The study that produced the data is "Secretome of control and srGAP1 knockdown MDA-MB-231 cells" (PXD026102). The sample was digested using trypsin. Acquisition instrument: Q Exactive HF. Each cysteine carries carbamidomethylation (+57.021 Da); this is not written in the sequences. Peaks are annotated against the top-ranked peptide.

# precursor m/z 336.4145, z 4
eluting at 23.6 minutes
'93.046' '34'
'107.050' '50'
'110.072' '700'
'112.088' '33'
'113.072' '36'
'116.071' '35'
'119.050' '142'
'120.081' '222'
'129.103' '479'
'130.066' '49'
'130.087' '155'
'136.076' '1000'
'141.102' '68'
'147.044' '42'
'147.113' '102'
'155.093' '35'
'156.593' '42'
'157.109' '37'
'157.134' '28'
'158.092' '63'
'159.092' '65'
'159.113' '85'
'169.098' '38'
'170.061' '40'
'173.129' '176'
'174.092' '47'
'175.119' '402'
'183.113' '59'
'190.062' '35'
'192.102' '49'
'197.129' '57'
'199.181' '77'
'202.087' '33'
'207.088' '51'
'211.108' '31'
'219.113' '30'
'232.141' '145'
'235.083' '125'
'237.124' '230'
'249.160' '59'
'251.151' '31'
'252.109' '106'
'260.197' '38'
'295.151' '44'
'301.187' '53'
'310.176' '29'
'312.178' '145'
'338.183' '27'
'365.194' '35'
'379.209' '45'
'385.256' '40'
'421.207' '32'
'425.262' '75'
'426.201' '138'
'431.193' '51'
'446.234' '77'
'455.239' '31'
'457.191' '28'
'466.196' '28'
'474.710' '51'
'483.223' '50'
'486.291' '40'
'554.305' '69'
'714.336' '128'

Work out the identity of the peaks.
175.119	y1
312.178	y2
156.593	y2(2+)
425.262	y3
554.305	y4
714.336	y5
426.201	y6(2+)
483.223	y7(2+)
157.109	y1-H2O
158.092	y1-NH3
295.151	y2-NH3
474.710	y7-NH3(2+)
237.124	a2
251.151	int. LH
252.109	int. NH
365.194	int. LNH
110.072	Imm-H
112.088	Imm-R-NH3
136.076	Imm-Y

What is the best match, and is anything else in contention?
TYLNHCELHR - confident, 99%

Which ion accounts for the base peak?
The m/z 136.076 peak is Imm-Y, meaning the immonium ion of tyrosine.

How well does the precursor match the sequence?
The calculated m/z equals 336.4135; accordingly, the error equals +3.0 ppm.

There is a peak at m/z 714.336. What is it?
The peak at m/z 714.336 comes from y5, that is, the last 5 residues (CELHR), charge 1+.

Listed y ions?
y1, y2, y3, y4, y5, y6 and y7.